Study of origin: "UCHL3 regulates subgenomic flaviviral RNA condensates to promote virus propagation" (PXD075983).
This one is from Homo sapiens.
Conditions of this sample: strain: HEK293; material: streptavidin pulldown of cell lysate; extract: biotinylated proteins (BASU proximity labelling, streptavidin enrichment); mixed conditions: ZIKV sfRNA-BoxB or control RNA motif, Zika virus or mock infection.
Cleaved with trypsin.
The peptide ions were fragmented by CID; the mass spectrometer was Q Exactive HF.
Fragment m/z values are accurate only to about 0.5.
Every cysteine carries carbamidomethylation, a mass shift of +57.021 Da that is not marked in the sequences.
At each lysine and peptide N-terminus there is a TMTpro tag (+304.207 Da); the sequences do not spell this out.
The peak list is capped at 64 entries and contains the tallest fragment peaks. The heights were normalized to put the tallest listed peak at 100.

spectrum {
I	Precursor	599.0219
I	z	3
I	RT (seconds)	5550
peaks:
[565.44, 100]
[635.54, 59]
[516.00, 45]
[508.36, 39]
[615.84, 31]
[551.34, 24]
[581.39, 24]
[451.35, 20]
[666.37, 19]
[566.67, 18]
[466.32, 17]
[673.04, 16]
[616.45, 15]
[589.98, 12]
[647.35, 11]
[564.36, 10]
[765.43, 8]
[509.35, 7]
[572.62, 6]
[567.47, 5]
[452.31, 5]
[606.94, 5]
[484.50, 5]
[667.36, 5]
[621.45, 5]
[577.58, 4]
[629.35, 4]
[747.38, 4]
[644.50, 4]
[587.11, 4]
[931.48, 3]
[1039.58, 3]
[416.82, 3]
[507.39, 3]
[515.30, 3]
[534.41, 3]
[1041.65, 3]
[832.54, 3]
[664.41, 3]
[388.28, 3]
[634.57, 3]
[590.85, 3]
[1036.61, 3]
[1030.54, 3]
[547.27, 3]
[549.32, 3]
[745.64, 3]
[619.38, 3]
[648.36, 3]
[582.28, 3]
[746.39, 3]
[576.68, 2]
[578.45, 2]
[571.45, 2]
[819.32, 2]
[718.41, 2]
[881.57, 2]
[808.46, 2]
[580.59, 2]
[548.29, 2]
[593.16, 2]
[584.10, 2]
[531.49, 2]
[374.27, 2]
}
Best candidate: AGDAVNVVVTGGK (confidence 0.99)
Modified residues: only the fixed ones; Chemical formula: C66[13C]14H137N17[15N]4O24; Calculated mass: 1794.0496 Da; Error: -3.2 ppm; Backbone bonds with an ion: 9 of 12; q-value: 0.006; Taxon: Homo sapiens; Precursor neutral mass: 1794.044 Da; Order not shown by the fragments: A1-A4
Identified fragments: y1 = 451.35 | y1 M+1 = 452.31 | b7²⁺ = 466.32 | y2 = 508.36 | y2 M+1 = 509.35 | b8²⁺ = 516.00 | y3 or b9²⁺ = 565.44 | b10²⁺ = 615.84 | b4 = 619.38 | b11-H2O²⁺ = 635.54 | y4 = 666.37 | y4 M+1 = 667.36 | b12²⁺ or y11-H2O²⁺ = 673.04 | b5 = 718.41 | y5 = 765.43 | b6 = 832.54 | b7 = 931.48 | b8 = 1030.54